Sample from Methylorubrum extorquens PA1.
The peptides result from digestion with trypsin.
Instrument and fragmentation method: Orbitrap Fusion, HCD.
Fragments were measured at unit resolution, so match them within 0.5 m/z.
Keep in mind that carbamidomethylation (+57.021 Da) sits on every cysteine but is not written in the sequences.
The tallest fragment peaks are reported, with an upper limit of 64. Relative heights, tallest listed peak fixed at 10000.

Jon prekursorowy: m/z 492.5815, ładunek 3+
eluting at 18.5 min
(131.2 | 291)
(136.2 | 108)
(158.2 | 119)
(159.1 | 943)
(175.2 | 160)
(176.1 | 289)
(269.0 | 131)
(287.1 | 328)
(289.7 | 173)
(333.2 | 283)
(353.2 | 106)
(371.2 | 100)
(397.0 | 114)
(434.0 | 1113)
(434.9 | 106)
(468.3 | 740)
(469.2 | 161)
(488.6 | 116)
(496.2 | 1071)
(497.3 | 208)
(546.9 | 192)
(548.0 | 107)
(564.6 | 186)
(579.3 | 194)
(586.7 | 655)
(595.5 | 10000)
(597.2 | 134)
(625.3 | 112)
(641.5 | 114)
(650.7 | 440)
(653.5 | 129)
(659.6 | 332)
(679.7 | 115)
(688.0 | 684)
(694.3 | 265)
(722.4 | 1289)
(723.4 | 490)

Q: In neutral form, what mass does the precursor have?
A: 1474.723 Da, obtained as 3 × (m/z − 1.00728).

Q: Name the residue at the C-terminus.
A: That is arginine (R).

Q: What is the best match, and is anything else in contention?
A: TGQPVRDPEYGTR [0.99]

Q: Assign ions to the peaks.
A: {"595.5": "y10(2+)", "722.4": "y6", "434.0": "y11-H2O(3+)", "496.2": "y4", "159.1": "b2", "688.0": "y12(2+)", "723.4": "y6 13C", "659.6": "y11(2+)", "287.1": "b3", "131.2": "a2", "333.2": "y3"}

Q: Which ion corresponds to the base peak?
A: m/z 595.5 is identified as y10(2+), representing the last 10 residues (PVRDPEYGTR), charge 2+.

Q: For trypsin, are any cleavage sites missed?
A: 1 altogether: after R6.